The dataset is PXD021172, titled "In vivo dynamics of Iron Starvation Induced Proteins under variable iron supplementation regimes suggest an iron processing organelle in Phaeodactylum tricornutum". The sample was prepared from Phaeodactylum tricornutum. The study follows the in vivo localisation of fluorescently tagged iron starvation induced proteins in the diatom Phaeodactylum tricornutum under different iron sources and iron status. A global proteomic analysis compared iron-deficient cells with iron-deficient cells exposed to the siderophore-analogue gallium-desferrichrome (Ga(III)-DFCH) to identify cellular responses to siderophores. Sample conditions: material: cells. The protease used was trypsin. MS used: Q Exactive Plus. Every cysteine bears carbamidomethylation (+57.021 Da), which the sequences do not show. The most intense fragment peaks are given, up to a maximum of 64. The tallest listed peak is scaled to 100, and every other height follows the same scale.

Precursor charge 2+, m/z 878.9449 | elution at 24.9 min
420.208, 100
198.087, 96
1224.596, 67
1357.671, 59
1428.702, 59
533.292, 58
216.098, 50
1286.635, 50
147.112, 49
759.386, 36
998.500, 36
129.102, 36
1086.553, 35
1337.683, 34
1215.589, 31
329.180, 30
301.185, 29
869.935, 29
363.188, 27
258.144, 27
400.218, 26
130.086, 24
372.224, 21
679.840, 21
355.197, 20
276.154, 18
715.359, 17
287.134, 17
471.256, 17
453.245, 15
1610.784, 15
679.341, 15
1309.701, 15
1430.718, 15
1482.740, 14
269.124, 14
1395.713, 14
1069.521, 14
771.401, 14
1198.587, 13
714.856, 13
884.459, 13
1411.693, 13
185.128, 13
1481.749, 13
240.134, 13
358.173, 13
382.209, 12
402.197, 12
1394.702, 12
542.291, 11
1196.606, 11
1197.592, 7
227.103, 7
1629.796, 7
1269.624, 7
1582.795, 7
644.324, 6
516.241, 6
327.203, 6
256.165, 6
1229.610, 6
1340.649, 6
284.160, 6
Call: GSALAAAEGRNPEIGSEK
Estimated confidence: near certain, 99%
Modifications: none; Elemental formula: C72H121N23O28; Precursor mass error: +0.1 ppm; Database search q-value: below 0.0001; Measured neutral mass: 1755.875 Da; Stretches of unproven order: G1-A3, G9-R10, P12-E13
Interpreted peaks: 147.112 [y1] | 276.154 [y2] | 363.188 [y3] | 420.208 [y4] | 533.292 [y5] | 759.386 [y7] | 1086.553 [y10] | 1215.589 [y11] | 1286.635 [y12] | 1357.671 [y13] | 679.341 [y13 2+] | 1428.702 [y14] | 714.856 [y14 2+] | 771.401 [y15 2+] | 216.098 [b3] | 329.180 [b4] | 400.218 [b5] | 471.256 [b6] | 542.291 [b7] | 884.459 [b10] | 998.500 [b11] | 1224.596 [b13] | 1337.683 [b14] | 1394.702 [b15] | 1481.749 [b16] | 1610.784 [b17] | 129.102 [y1-H2O] | 130.086 [y1-NH3] | 258.144 [y2-H2O] | 402.197 [y4-H2O] | 644.324 [y6-H2O] | 1069.521 [y10-NH3] | 1197.592 [y11-H2O] | 1340.649 [y13-NH3] | 1411.693 [y14-NH3] | 198.087 [b3-H2O] | 382.209 [b5-H2O] | 453.245 [b6-H2O] | 301.185 [a4] | 372.224 [a5] | 1196.606 [a13] | 869.935 [precursor-H2O 2+] | 185.128 [AL internal] | 227.103 [PE internal] | 256.165 [ALA internal] | 327.203 [ALAA internal] | 679.840 [y13 2+ M+1] | 715.359 [y14 2+ M+1] | 1395.713 [b15 M+1] | 1482.740 [b16 M+1]